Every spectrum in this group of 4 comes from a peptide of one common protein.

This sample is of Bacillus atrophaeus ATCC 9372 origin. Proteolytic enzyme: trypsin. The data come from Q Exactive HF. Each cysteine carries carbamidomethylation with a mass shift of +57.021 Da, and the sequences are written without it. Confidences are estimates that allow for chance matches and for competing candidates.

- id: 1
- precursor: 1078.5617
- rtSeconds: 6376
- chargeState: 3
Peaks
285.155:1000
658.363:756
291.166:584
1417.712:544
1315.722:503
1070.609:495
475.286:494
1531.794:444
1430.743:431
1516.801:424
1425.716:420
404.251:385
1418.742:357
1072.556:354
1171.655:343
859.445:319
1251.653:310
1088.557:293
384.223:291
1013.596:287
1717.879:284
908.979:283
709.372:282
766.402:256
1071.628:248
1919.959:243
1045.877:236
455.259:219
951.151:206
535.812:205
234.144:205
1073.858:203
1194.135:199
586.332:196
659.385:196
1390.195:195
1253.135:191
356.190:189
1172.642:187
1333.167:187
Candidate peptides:
1) VGQVANYDKLTLDVWTDGSTGPKEAIALGSK - confident
What each peak is: 234.144 (y2) | 291.166 (y3) | 404.251 (y4) | 475.286 (y5) | 1013.596 (y10) | 1070.609 (y11) | 535.812 (y11^2+) | 1171.655 (y12) | 586.332 (y12^2+) | 1315.722 (y14) | 658.363 (y14^2+) | 1430.743 (y15) | 1531.794 (y16) | 766.402 (y16^2+) | 1717.879 (y17) | 859.445 (y17^2+) | 908.979 (y18^2+) | 1194.135 (y23^2+) | 1251.653 (y24^2+) | 1333.167 (y25^2+) | 1390.195 (y26^2+) | 1425.716 (y27^2+) | 285.155 (b3) | 384.223 (b4) | 455.259 (b5) | 1088.557 (b10) | 1417.712 (b13) | 709.372 (b13^2+) | 1516.801 (b14) | 1072.556 (p-H2O^3+) | 356.190 (internal GQVA)

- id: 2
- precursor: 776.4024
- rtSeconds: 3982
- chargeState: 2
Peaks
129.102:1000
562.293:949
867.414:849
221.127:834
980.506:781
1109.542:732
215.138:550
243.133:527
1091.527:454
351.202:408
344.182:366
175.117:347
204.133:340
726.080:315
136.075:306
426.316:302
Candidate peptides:
1) IETVEISDDAKFGK - confident
What each peak is: 204.133 (y2) | 351.202 (y3) | 867.414 (y8) | 980.506 (y9) | 1109.542 (y10) | 243.133 (b2) | 344.182 (b3) | 129.102 (y1-H2O) | 1091.527 (y10-H2O) | 215.138 (a2)

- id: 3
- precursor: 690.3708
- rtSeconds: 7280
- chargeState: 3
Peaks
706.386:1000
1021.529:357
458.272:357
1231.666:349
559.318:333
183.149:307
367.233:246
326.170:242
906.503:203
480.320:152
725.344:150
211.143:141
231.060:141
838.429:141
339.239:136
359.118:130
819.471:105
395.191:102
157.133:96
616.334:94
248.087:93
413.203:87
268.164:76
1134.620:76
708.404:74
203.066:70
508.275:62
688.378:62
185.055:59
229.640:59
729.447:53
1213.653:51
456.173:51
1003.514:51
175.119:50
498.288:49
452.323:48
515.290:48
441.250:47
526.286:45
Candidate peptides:
1) DDQPIGVIPIDSIFTPVSR - confident
What each peak is: 175.119 (y1) | 458.272 (y4) | 229.640 (y4^2+) | 559.318 (y5) | 706.386 (y6) | 819.471 (y7) | 906.503 (y8) | 1021.529 (y9) | 1134.620 (y10) | 1231.666 (y11) | 616.334 (y11^2+) | 231.060 (b2) | 359.118 (b3) | 456.173 (b4) | 725.344 (b7) | 838.429 (b8) | 688.378 (y6-H2O) | 1003.514 (y9-H2O) | 1213.653 (y11-H2O) | 203.066 (a2) | 183.149 (internal PI-CO) | 211.143 (internal PI) | 268.164 (internal PIG) | 326.170 (internal PID) | 367.233 (internal PIGV) | 413.203 (internal PIDS) | 480.320 (internal PIGVI) | 526.286 (internal PIDSI)

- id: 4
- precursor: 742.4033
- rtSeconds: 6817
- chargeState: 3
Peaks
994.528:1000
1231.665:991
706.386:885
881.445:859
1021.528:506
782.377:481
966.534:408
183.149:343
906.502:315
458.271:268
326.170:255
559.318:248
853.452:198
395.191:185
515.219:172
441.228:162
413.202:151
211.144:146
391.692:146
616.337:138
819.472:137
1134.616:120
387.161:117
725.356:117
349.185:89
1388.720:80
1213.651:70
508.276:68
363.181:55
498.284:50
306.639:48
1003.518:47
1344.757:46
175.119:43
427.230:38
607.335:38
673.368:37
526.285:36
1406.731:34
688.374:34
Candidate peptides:
1) RDDQPIGVIPIDSIFTPVSR - confident
What each peak is: 175.119 (y1) | 458.271 (y4) | 559.318 (y5) | 706.386 (y6) | 819.472 (y7) | 906.502 (y8) | 1021.528 (y9) | 1134.616 (y10) | 1231.665 (y11) | 616.337 (y11^2+) | 1344.757 (y12) | 387.161 (b3) | 515.219 (b4) | 306.639 (b5^2+) | 725.356 (b6) | 363.181 (b6^2+) | 782.377 (b7) | 391.692 (b7^2+) | 881.445 (b8) | 441.228 (b8^2+) | 994.528 (b9) | 1406.731 (b13) | 688.374 (y6-H2O) | 1003.518 (y9-H2O) | 1213.651 (y11-H2O) | 607.335 (y11-H2O^2+) | 1388.720 (b13-H2O) | 853.452 (a8) | 966.534 (a9) | 183.149 (internal PI-CO) | 211.144 (internal PI) | 326.170 (internal PID) | 413.202 (internal PIDS) | 526.285 (internal PIDSI)

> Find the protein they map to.
DNA-directed RNA polymerase subunit alpha (rpoA, A0ABM5M3N7).

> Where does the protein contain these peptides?
IETVEISDDAKFGK (9-22), RDDQPIGVIPIDSIFTPVSR (156-175), DDQPIGVIPIDSIFTPVSR (157-175), VGQVANYDKLTLDVWTDGSTGPKEAIALGSK (185-215).

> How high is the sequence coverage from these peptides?
In residues: 65 of 314, or 21%.